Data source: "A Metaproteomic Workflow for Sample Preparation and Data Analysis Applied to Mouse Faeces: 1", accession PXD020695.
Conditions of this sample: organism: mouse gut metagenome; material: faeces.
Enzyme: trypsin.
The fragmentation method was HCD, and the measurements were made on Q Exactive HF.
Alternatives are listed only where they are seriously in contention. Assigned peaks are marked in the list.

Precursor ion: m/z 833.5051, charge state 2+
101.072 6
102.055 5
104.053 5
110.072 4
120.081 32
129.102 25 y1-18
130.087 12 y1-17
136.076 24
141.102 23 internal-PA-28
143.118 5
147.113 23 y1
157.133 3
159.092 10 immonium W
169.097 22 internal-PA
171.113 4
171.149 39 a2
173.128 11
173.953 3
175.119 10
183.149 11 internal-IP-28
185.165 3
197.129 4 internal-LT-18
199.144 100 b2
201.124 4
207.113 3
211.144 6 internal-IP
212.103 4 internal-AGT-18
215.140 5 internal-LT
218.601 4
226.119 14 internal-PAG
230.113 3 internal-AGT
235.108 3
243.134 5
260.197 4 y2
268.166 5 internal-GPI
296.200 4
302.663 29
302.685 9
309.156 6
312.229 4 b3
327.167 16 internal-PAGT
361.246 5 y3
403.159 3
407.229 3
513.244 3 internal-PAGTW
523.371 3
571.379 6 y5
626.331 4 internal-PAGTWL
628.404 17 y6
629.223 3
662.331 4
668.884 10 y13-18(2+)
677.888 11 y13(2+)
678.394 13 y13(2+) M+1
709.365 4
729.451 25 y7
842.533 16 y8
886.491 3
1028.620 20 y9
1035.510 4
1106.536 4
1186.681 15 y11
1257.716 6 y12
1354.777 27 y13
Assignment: VVIPAGTWLTGPITLK [99%]
Share of listed intensity explained: 70%
Bonds covered: 12 of 15
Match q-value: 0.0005
Observed mass: 1664.996 Da
Order not fixed by the main ion series: G6-T7, P12-I13